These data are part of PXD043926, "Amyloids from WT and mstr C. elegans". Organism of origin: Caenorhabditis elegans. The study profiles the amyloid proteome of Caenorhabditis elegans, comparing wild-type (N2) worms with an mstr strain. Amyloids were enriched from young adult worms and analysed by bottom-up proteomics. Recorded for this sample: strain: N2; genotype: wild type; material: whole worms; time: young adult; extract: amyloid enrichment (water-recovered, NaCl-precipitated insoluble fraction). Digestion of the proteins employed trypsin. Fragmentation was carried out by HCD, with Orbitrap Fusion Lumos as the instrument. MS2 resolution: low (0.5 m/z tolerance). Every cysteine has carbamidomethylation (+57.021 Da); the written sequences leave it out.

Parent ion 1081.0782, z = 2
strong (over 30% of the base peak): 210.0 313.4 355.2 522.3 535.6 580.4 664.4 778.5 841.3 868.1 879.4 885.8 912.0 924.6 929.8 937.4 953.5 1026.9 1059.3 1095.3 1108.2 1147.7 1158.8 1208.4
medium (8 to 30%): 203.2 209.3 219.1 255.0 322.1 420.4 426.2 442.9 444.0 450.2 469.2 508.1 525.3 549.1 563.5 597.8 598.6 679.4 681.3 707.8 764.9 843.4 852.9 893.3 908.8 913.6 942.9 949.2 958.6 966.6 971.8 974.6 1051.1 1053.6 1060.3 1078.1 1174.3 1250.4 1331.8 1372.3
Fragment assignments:
313.4	b3+
426.2	b4+
580.4	b5-NH3+
664.4	y6+
679.4	b6-NH3+
778.5	y7+
879.4	y8+
953.5	b8+
1095.3	y10+
1208.4	y11+
Assignment: ALQLK[Carbamyl]VQELTDTNEGLFAK, probability 90%
Elemental formula: C95H157N25O32
Calculated monoisotopic mass: 2160.1426 Da
Precursor error: -0.4 ppm
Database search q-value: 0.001
Taxon: Caenorhabditis elegans
Neutral mass: 2160.142 Da
Order not fixed by the main ion series: A1-Q3, K5-E8, T10-D11, E14-K19